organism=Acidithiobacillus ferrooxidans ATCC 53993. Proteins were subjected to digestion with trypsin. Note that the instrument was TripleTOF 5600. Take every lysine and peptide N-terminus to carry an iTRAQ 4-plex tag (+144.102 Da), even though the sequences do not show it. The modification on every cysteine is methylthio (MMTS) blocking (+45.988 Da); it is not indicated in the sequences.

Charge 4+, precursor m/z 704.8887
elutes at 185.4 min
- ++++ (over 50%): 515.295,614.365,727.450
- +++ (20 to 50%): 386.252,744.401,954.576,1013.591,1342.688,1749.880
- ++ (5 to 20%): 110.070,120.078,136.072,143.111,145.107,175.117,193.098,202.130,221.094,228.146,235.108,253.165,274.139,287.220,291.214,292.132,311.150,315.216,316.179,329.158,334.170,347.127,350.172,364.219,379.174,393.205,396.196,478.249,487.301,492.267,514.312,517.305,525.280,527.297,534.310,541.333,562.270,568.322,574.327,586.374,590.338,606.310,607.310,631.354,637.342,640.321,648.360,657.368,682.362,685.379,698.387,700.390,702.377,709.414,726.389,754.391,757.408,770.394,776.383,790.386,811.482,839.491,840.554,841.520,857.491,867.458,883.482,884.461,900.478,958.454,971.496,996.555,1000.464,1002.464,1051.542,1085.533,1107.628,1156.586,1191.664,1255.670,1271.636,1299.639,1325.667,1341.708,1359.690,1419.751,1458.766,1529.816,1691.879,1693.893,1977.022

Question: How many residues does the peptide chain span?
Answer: Number of residues: 26.

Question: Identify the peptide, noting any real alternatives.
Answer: GIAEVLLNLGYAVSGSDLRPGNSTLR, probability 0.99

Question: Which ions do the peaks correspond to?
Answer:
y1: 175.117
int. GY-CO: 193.098
b1: 202.130
int. GY: 221.094
int. YA: 235.108
a2: 287.220
int. GYA: 292.132
b2: 315.216
b3: 386.252
a4: 487.301
b4: 515.295
b5: 614.365
precursor-H2O++++: 700.390
y7-H2O: 726.389
b6: 727.450
y7: 744.401
y8-NH3: 883.482
b8: 954.576
y9-NH3: 996.555
y9: 1013.591
y13-H2O: 1341.708
y13-NH3: 1342.688
y13: 1359.690
y14: 1458.766
y15: 1529.816
y17: 1749.880
y19: 1977.022

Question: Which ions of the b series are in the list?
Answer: b1, b2, b3, b4, b5, b6 and b8.

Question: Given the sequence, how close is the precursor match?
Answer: The theoretical m/z is 704.8901, which gives an error of -2.0 ppm.

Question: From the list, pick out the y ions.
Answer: y1, y7, y9, y13, y14, y15, y17 and y19.